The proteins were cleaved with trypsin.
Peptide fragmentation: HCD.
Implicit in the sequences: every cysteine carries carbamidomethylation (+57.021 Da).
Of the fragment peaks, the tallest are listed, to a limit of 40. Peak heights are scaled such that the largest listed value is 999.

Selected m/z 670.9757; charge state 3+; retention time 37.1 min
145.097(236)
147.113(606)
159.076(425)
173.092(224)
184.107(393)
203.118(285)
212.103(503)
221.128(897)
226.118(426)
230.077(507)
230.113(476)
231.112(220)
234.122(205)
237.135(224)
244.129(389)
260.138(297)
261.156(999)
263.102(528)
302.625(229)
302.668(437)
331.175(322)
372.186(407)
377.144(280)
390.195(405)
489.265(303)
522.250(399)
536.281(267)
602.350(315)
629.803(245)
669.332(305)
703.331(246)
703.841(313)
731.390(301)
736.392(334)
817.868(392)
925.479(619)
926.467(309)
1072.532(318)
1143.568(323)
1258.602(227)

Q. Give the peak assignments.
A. 147.113 y1, 261.156 y2, 390.195 y3, 489.265 y4, 602.350 y5, 731.390 y6, 925.479 y8, 1072.532 y9, 1143.568 y10, 1258.602 y11, 629.803 y11 2+, 703.331 y12 2+, 817.868 y14 2+, 230.113 b3, 244.129 y2-NH3, 372.186 y3-H2O, 212.103 b3-H2O, 159.076 int GT, 230.077 int DN, 263.102 int FD, 377.144 int FDN

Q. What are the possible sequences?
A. AGTFDNFDAFGHELVENK (prob. 99%)

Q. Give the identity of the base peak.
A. m/z 261.156 corresponds to y2, i.e. the last 2 residues (NK), charge 1+.

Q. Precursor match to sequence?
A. The m/z calculates to 670.9779, so the error is -3.3 ppm.